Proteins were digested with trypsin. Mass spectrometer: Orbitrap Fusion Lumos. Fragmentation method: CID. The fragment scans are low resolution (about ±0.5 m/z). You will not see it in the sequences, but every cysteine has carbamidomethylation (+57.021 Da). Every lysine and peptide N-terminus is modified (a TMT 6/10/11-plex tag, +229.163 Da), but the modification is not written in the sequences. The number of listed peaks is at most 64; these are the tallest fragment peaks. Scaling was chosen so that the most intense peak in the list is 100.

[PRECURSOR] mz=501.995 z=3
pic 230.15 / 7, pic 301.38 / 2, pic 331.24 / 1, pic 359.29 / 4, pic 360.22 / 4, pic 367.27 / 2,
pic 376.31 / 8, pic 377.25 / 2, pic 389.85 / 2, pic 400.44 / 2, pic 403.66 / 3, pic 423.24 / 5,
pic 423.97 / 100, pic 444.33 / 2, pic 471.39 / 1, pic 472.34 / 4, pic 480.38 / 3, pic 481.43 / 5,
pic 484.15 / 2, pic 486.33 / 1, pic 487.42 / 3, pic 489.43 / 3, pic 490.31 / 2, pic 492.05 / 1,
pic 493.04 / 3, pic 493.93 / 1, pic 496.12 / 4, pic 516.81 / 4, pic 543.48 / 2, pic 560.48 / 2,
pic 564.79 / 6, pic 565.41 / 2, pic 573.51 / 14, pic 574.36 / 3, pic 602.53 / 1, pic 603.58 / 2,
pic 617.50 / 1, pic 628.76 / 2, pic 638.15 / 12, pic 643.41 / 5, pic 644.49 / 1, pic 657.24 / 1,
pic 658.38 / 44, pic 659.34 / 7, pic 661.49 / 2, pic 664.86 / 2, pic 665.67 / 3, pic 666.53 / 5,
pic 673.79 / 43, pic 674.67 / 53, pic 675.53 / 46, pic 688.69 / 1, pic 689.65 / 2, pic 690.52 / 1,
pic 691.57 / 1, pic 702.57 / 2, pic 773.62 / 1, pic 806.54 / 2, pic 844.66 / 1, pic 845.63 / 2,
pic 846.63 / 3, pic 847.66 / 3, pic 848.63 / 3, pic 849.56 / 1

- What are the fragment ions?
  367.27 = y2²⁺, 376.31 = y1, 377.25 = y1+i, 423.97 = y3²⁺, 472.34 = b2, 481.43 = y4²⁺, 516.81 = y5²⁺, 573.51 = y6²⁺, 658.38 = b4, 659.34 = b4+i, 846.63 = y3

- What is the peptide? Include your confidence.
  EIADLKK
Certainty: 99%

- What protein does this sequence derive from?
  HEAT repeat-containing protein 1 (HEATR1, Q9H583), residues 450 to 456.

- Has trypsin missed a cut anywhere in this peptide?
  1, on the C-terminal side of K6.